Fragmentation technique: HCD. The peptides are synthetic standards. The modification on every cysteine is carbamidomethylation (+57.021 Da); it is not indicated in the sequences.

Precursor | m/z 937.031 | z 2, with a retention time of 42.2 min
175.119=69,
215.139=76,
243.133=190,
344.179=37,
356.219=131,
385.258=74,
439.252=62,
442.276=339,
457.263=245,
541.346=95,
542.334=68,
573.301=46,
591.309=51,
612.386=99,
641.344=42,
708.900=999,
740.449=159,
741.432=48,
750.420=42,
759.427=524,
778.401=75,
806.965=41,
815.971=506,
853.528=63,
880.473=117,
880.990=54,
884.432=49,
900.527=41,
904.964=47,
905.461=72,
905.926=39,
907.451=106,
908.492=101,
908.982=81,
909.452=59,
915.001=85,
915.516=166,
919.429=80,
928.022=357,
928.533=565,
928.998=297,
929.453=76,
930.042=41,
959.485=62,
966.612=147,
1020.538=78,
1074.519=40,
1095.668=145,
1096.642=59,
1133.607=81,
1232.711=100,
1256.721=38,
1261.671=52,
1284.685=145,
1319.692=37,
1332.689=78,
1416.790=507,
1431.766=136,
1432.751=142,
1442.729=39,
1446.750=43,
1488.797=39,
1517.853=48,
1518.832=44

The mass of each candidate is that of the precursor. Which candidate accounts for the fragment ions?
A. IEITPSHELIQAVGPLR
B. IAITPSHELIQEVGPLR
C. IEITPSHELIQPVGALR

Answer: A

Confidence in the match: near certain, 99%
Interpreted peaks: y1 175.119 | y3 385.258 | y4 442.276 | y5 541.346 | y6 612.386 | y7 740.449 | y8 853.528 | y9 966.612 | y10 1095.668 | y11 1232.711 | y13 1416.790 | y13++ 708.900 | y14 1517.853 | y14++ 759.427 | y15++ 815.971 | y16++ 880.473 | b2 243.133 | b3 356.219 | b4 457.263 | b6 641.344 | b7 778.401 | b8 907.451 | b9 1020.538 | b10 1133.607 | b11 1261.671 | b13 1431.766 | b14 1488.797 | y14-H2O++ 750.420 | y15-H2O++ 806.965 | b4-H2O 439.252 | a2 215.139 | precursor-H2O++ 928.022 | precursor-NH3++ 928.533 | int(EIT) 344.179